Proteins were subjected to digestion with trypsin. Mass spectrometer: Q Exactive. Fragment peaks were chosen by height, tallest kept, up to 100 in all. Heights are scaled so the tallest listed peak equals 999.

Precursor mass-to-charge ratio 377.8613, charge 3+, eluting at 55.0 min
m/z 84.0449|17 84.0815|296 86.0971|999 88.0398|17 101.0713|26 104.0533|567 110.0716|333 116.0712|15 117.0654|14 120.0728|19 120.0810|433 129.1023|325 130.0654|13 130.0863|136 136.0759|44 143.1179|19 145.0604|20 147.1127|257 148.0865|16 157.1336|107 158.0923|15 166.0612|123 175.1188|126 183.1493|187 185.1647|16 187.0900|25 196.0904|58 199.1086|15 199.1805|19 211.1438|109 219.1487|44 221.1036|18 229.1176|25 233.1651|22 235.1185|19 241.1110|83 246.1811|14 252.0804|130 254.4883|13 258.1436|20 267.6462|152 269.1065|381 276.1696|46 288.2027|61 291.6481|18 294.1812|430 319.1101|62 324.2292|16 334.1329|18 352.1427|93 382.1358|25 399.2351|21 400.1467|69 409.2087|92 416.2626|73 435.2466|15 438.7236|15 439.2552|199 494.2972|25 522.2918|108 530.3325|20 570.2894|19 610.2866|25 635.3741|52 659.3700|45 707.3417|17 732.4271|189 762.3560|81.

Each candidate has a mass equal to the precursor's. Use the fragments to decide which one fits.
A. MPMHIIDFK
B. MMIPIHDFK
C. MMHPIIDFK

Candidate C. How many b and y ions does each candidate match? 6 for A, 4 for B and 9 for C.

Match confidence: very high
Explained peaks: 84.0815 = K-NH3 immonium, 86.0971 = L/I immonium, 88.0398 = D immonium, 104.0533 = M immonium, 110.0716 = H immonium, 120.0810 = F immonium, 129.1023 = y1-H2O, 130.0863 = y1-NH3, 147.1127 = y1, 183.1493 = internal-PI-CO, 211.1438 = internal-PI, 229.1176 = internal-ID, 235.1185 = internal-HP, 241.1110 = internal-MH-CO, 269.1065 = internal-MH, 276.1696 = y2-H2O, 294.1812 = y2, 324.2292 = internal-PII, 382.1358 = b3-H2O, 400.1467 = b3, 409.2087 = y3, 435.2466 = y7 2+, 439.2552 = internal-PIID, 522.2918 = y4, 610.2866 = b5, 635.3741 = y5, 732.4271 = y6